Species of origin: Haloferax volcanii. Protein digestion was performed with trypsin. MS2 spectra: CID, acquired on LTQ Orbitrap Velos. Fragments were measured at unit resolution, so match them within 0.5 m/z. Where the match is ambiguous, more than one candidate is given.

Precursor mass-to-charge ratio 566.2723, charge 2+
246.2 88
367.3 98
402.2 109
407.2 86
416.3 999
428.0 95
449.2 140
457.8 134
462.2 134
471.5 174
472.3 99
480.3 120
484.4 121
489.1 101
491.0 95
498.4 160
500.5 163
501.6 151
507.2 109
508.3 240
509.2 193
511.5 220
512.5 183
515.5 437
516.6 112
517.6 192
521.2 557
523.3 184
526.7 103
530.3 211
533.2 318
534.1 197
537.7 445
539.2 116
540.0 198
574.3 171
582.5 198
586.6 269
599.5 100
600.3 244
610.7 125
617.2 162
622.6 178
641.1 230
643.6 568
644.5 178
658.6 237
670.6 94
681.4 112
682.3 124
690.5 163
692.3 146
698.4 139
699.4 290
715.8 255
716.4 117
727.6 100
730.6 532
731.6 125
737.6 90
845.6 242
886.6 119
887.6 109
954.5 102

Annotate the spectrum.
246.2 [y2+], 416.3 [y4+], 515.5 [y5+], 586.6 [y6+], 643.6 [y7+], 730.6 [y8+], 845.6 [y9+], 402.2 [b4+], 716.4 [b8+], 886.6 [b10+], 498.4 [y5-NH3+], 600.3 [b7-NH3+], 698.4 [b8-H2O+], 699.4 [b8-NH3+], 516.6 [y5+ M+1], 644.5 [y7+ M+1], 731.6 [y8+ M+1]

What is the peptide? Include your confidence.
DGNDSGAVGLAR
Reliability: secure, 99%